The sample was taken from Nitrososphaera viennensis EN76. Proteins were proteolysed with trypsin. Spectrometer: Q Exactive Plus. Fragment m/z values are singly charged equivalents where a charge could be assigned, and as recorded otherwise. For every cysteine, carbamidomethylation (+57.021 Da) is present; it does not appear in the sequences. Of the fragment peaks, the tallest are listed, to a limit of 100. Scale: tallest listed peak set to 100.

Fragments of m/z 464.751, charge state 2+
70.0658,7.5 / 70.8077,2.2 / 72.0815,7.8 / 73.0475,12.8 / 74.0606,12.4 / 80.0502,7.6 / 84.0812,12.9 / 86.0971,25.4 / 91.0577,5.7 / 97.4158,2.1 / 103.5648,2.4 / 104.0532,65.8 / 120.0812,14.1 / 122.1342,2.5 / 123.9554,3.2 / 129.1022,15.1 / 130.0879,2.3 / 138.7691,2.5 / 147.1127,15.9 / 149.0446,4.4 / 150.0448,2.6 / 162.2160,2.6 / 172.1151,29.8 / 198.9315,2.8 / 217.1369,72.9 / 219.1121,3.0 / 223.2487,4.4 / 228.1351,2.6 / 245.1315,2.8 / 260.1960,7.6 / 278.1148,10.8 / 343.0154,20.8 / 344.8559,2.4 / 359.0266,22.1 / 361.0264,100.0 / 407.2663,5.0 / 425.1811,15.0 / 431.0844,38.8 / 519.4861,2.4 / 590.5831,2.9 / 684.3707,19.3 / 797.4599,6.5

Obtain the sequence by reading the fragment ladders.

Given a precursor m/z of 464.751 and a charge of 2+, the neutral mass equals 927.487 Da.

Reading from the C-terminal end, the y series starts at water plus a proton (19.018):
y1 147.1127: +128.0949 = K
y2 260.1960: +113.0833 = L/I
y3 407.2663: +147.0703 = F
y5 684.3707: +277.1044 = perhaps N + Y (order unknown)
y6 797.4599: +113.0892 = L/I
Mass difference, last y ion to MH+: 131.03 = M

Putting the steps together: ML<gap 277.1044>FLK. This is not a full sequence. Any L could be I.

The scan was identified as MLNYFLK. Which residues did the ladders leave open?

NY weighs 277.106, for the gap of 277.1044.
The peptide's calculated mass is 927.489 Da.

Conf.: 0.99
Annotation: 147.1127 is y1; 260.1960 is y2; 407.2663 is y3; 684.3707 is y5; 797.4599 is y6; 245.1315 is b2; 129.1022 is y1-H2O; 130.0879 is y1-NH3; 217.1369 is a2; 425.1811 is internal-NYF; 84.0812 is Imm-K-NH3; 86.0971 is Imm-L/I; 104.0532 is Imm-M; 120.0812 is Imm-F